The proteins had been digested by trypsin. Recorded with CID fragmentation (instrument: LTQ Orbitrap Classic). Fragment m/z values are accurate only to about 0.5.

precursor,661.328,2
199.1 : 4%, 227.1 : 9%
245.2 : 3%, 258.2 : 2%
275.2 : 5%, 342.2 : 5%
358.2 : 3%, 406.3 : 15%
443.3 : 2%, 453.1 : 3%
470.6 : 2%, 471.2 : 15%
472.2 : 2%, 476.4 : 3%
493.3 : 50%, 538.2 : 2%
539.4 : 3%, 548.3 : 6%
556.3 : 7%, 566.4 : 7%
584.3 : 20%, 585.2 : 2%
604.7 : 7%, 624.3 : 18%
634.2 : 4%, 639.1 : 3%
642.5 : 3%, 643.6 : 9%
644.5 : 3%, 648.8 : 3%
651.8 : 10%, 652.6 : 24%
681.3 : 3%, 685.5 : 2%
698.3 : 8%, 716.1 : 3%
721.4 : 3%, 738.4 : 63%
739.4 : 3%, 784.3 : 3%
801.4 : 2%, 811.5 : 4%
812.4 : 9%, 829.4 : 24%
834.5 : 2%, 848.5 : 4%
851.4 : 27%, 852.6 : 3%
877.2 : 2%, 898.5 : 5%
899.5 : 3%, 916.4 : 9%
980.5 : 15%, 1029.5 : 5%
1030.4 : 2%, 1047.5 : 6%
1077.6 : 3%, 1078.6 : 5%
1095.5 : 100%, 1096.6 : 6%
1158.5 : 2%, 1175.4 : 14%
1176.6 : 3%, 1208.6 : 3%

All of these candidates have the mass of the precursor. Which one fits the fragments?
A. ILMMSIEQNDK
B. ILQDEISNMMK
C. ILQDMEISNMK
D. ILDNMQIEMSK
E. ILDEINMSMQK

Which one? E, ILDEINMSMQK.

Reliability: very strong
Fragment annotation: {"y2": 275.2, "y3": 406.3, "y4": 493.3, "y5": 624.3, "y6": 738.4, "y7": 851.4, "y8": 980.5, "y9": 1095.5, "y9++": 548.3, "y10": 1208.6, "b2": 227.1, "b3": 342.2, "b4": 471.2, "b5": 584.3, "b6": 698.3, "b7": 829.4, "b8": 916.4, "b9": 1047.5, "b10": 1175.4, "y2-NH3": 258.2, "y6-NH3": 721.4, "y9-NH3": 1078.6, "b5-H2O": 566.4, "b6-NH3": 681.3, "b7-H2O": 811.5, "b7-NH3": 812.4, "b8-H2O": 898.5, "b9-H2O": 1029.5, "b10-NH3": 1158.5, "a2": 199.1, "a4": 443.3, "precursor-H2O++": 652.6, "b4 isotope": 472.2, "b5 isotope": 585.2, "y6 isotope": 739.4, "y7 isotope": 852.6, "y9 isotope": 1096.6, "b10 isotope": 1176.6}